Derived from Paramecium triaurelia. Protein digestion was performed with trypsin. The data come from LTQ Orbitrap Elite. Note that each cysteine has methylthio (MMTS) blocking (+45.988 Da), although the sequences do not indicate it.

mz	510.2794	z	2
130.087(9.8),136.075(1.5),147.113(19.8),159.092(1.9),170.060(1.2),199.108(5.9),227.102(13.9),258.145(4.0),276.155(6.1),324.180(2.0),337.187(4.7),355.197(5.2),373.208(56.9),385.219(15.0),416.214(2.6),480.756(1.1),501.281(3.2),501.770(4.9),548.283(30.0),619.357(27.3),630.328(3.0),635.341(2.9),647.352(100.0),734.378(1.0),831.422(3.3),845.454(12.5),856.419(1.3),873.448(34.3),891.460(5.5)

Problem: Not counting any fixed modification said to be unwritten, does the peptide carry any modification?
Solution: No.

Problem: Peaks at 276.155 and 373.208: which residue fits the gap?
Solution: The gap equals 97.053 and corresponds to proline (P), which has a residue mass of 97.053.

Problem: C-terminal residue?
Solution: That is lysine (K).

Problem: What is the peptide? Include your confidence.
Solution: RLDYVPEK, probability 99%

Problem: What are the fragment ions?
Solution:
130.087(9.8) y1-NH3,136.075(1.5) Y immonium,147.113(19.8) y1,159.092(1.9) ?,170.060(1.2) ?,199.108(5.9) int PE-CO,227.102(13.9) int PE,258.145(4.0) y2-H2O,276.155(6.1) y2,324.180(2.0) b5^2+,337.187(4.7) ?,355.197(5.2) y3-H2O,373.208(56.9) y3,385.219(15.0) b3,416.214(2.6) ?,480.756(1.1) ?,501.281(3.2) ?,501.770(4.9) precursor-NH3^2+,548.283(30.0) b4,619.357(27.3) a5,630.328(3.0) b5-NH3,635.341(2.9) y5,647.352(100.0) b5,734.378(1.0) ?,831.422(3.3) ?,845.454(12.5) a7,856.419(1.3) b7-NH3,873.448(34.3) b7,891.460(5.5) ?

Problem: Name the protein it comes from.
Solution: 40S ribosomal protein S17 (POCTA_138.1.T0460123, A0A8S1UL02, Paramecium octaurelia), residues 81 to 88 (not unique: other genes encoding it, 2).

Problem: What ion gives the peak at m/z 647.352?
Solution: The peak at m/z 647.352 is b5: the first 5 residues (RLDYV), charge 1+.

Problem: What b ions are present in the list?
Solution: b3, b4, b5 and b7.

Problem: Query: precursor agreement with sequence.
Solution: Error -0.5 ppm vs. calculated m/z 510.2796.